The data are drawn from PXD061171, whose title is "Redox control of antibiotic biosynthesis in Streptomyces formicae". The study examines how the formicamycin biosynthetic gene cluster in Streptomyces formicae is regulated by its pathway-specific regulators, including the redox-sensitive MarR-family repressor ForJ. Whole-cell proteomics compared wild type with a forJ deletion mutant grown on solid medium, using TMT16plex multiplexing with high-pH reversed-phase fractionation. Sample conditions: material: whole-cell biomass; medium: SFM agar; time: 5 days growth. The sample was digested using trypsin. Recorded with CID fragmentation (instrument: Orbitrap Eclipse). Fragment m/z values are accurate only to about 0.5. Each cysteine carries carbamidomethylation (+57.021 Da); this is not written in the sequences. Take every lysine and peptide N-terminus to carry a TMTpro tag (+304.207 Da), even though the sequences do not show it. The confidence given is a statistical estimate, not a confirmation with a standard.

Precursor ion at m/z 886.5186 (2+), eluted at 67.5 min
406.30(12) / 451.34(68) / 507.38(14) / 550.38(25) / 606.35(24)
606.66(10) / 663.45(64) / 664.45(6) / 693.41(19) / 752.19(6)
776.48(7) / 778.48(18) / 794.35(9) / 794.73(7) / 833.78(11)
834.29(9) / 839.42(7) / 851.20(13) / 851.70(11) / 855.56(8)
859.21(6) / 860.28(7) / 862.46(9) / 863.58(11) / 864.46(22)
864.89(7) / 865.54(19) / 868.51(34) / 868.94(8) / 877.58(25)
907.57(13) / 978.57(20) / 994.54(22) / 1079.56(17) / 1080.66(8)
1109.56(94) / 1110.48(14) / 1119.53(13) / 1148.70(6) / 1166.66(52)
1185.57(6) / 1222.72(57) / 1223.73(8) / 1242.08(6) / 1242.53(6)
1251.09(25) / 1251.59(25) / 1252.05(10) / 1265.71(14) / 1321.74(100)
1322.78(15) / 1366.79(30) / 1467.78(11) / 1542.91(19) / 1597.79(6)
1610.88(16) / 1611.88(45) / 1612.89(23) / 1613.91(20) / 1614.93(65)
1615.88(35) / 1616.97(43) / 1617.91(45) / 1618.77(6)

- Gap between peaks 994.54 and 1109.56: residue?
  Peak-to-peak difference 115.02; matches aspartate (D), residue mass 115.03.

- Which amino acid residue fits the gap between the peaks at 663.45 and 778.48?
  The residue mass of aspartate (D) is 115.03, which matches the gap of 115.03.

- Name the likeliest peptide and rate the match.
  TTVSTAEDLVK
P(correct): 0.99
Other candidates: none close

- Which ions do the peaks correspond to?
  b10 1321.74, b8 1109.56, y1 451.34, y3 663.45, b9 1222.72, y8 1166.66, y10 1366.79, p-H2O^2+ 877.58, y2 550.38, b3 606.35, b7 994.54, y6 978.57, b4 693.41, b6 865.54, y4 778.48, y7 1079.56, b10 isotope 1322.78, b8 isotope 1110.48, b2 507.38, y9 1265.71, y5 907.57, b1 406.30, b5 794.35, y7 isotope 1080.66, b9 isotope 1223.73, b5-H2O 776.48, y3 isotope 664.45, y8-H2O 1148.70

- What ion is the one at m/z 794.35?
  m/z 794.35: b5, the first 5 residues (TTVST), charge 1+.

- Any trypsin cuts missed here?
  Missed sites: 0.